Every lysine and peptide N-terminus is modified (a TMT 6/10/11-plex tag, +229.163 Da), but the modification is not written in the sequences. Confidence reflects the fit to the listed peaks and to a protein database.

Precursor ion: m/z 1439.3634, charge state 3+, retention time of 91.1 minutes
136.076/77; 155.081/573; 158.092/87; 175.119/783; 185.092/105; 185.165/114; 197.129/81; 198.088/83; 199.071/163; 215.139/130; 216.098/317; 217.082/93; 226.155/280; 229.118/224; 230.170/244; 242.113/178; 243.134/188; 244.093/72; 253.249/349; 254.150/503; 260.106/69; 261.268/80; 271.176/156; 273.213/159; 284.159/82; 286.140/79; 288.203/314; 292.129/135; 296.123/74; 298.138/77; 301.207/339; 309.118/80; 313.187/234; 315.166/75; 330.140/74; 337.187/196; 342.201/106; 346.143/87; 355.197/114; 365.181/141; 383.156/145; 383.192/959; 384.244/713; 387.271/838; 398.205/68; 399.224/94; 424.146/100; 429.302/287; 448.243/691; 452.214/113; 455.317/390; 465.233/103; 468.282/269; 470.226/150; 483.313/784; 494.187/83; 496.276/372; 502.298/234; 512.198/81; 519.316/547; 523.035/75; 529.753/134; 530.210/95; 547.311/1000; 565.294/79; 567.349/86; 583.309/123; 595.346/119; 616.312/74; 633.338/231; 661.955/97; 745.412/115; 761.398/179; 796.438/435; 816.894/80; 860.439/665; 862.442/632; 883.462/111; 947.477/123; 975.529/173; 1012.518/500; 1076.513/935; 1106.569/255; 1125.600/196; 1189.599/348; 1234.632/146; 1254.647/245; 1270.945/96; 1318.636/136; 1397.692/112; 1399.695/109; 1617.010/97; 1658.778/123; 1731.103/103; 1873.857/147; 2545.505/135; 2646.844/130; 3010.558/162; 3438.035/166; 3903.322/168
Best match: AM(ox)VPTDSEIENTNISPGVELVESSSSYQMLTQMDVLR
Confidence in the match: almost certain, 99%
PTMs: oxidation on M2; Chemical formula: C179[13C]4H300N45[15N]O67S3; Monoisotopic mass: 4315.0749 Da; Precursor error: -1.5 ppm; Intensity explained: 76%; Cleavages seen: 21 of 36; From protein: CBS domain-containing protein (KIW84_058323, A0A9D4X4N2); Organism: Pisum sativum; Residues whose order the peaks leave open: P4-T5, N11-S23
Interpreted peaks:
m/z 136.076: Y immonium
m/z 155.081: internal PG
m/z 158.092: y1-NH3
m/z 175.119: y1
m/z 185.092: internal SP
m/z 197.129: internal VP
m/z 198.088: internal NT-H2O
m/z 199.071: internal TD-H2O
m/z 215.139: internal LT
m/z 216.098: internal NT
m/z 217.082: internal TD
m/z 229.118: internal VE
m/z 230.170: whole tag
m/z 242.113: internal SPG
m/z 243.134: internal EI
m/z 244.093: internal EN
m/z 254.150: internal PGV
m/z 260.106: internal QM
m/z 271.176: y2-NH3
m/z 273.213: a1
m/z 286.140: internal GVE
m/z 288.203: y2
m/z 292.129: internal YQ
m/z 301.207: b1
m/z 315.166: internal NIS
m/z 330.140: internal NTN
m/z 342.201: internal VEL
m/z 346.143: internal MDV
m/z 355.197: internal ISPG
m/z 383.192: internal PGVE
m/z 384.244: b2-CH4SO
m/z 387.271: y3
m/z 399.224: internal GVEL
m/z 448.243: b2
m/z 483.313: b3-CH4SO
m/z 496.276: internal PGVEL
m/z 502.298: y4
m/z 519.316: a3
m/z 530.210: internal PTDSE
m/z 547.311: b3
m/z 595.346: internal PGVELV
m/z 616.312: y5-NH3
m/z 633.338: y5
m/z 745.412: b5
m/z 761.398: y6
m/z 796.438: b6-CH4SO
m/z 860.439: b6
m/z 862.442: y7
m/z 947.477: b7
m/z 975.529: y8
m/z 1012.518: b8-CH4SO
m/z 1076.513: b8
m/z 1106.569: y9
m/z 1125.600: b9-CH4SO
m/z 1189.599: b9
m/z 1234.632: y10
m/z 1254.647: b10-CH4SO
m/z 1318.636: b10
m/z 1397.692: y11
m/z 1658.778: y14

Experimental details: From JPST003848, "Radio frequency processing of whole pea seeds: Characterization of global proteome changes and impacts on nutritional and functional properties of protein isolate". Taxonomy: Lathyrus oleraceus subsp. oleraceus. Sample conditions: material: seed protein isolate. Enzyme: trypsin. Mass spectrometer: Q Exactive.